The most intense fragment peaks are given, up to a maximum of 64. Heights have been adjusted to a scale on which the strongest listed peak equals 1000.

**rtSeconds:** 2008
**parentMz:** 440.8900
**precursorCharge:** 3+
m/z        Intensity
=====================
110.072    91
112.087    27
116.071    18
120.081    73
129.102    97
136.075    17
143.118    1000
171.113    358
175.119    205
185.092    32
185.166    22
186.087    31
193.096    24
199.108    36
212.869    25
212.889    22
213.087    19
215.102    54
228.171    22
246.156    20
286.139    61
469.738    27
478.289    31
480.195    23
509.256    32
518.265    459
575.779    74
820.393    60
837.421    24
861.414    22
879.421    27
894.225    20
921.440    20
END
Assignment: AVDPTTEEFRR (0.99)
Modifications: none | Precursor mass error: +0.9 ppm | Share of listed intensity explained: 84% | Cleavages seen: 6 of 10 | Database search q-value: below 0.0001 | From protein: 3-dehydroquinate synthase (aroB, A0AAD3ZZV6) | Protein positions: 210-220 | Precursor neutral mass: 1319.648 Da | Stretches of unproven order: A1-V2, T6-E8, F9-R10
Ion assignments:
175.119  y1
478.289  y3
837.421  y6
469.738  y7^2
518.265  y8^2
575.779  y9^2
171.113  b2
286.139  b3
820.393  y6-17
921.440  y7-17
509.256  y8-18^2
143.118  a2
185.092  int. DP-28
199.108  int. PT
213.087  int. DP
215.102  int. VD
112.087  Imm-R-17
120.081  Imm-F

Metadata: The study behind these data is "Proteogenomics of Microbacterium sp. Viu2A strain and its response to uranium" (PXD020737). Sample source (organism): Microbacterium sp. Recorded for this sample: strain: Viu2A. The proteins underwent trypsin digestion. For these measurements the instrument was Q Exactive HF.